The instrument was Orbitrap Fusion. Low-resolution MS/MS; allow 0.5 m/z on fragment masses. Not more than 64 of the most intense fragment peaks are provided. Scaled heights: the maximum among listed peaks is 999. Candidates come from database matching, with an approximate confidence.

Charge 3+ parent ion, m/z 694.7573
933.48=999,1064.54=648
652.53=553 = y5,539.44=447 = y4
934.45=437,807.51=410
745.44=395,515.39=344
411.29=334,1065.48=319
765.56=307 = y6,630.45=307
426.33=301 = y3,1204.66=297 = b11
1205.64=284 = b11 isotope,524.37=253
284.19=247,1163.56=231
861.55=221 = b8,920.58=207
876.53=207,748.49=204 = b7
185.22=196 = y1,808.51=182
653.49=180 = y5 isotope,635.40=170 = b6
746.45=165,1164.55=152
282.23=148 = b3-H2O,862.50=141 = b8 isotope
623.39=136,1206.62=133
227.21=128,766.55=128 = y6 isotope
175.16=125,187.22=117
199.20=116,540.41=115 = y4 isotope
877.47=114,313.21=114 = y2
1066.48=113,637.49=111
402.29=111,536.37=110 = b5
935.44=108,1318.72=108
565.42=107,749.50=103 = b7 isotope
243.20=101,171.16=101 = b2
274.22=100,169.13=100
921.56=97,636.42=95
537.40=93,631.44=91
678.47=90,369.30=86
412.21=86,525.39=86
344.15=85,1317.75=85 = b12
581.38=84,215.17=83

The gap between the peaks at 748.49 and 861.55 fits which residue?
The interval measures 113.06 and matches leucine or isoleucine (L/I), residue mass 113.08.

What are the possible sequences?
AVEVHVLLLDDLLLLLQR[Label:13C(6)15N(4)], probability 0.99